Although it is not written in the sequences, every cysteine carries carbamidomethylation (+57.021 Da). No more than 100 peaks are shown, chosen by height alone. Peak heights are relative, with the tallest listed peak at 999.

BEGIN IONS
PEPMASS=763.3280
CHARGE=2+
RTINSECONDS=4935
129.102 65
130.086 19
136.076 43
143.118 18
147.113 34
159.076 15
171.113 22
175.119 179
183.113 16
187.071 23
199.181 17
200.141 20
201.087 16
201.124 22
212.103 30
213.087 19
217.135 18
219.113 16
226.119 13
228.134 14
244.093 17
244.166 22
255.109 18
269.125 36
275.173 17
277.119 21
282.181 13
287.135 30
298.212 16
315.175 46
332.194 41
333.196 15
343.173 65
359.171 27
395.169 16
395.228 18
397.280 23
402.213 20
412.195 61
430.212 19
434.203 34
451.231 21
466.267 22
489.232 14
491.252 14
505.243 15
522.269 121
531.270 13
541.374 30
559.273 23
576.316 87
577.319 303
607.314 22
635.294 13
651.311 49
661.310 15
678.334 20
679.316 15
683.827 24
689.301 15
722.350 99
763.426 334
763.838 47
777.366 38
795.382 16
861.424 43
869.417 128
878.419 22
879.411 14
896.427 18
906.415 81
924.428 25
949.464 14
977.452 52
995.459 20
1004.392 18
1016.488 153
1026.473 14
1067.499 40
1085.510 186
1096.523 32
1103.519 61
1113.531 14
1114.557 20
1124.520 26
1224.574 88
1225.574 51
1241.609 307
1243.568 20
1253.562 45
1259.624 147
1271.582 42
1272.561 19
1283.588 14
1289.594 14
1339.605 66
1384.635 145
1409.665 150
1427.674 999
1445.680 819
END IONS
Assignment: ADRS[Phospho]FFAEAFER
Probability correct: 99%
Calculated mass: 1524.6399 Da; Mass error: +1.0 ppm; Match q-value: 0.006; Measured neutral mass: 1524.641 Da; Order taken from the database: A1-D2, F10-E11
Annotated peaks:
159.076,a2
175.119,y1
187.071,b2
287.135,y2-NH3
315.175,a3
343.173,b3
412.195,b4-H3PO4
434.203,y3-NH3
451.231,y3
489.232,b9-H3PO4²⁺
505.243,y4-NH3
522.269,y4
651.311,y5
722.350,y6
777.366,b7-H3PO4
869.417,y7
906.415,b8-H3PO4
977.452,b9-H3PO4
1004.392,b8
1016.488,y8
1085.510,y9-H3PO4
1124.520,b10-H3PO4
1241.609,y10-H3PO4
1253.562,b11-H3PO4

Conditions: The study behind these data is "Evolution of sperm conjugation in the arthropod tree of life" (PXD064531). For digestion, trypsin was used. The spectra were recorded on Orbitrap Fusion Lumos.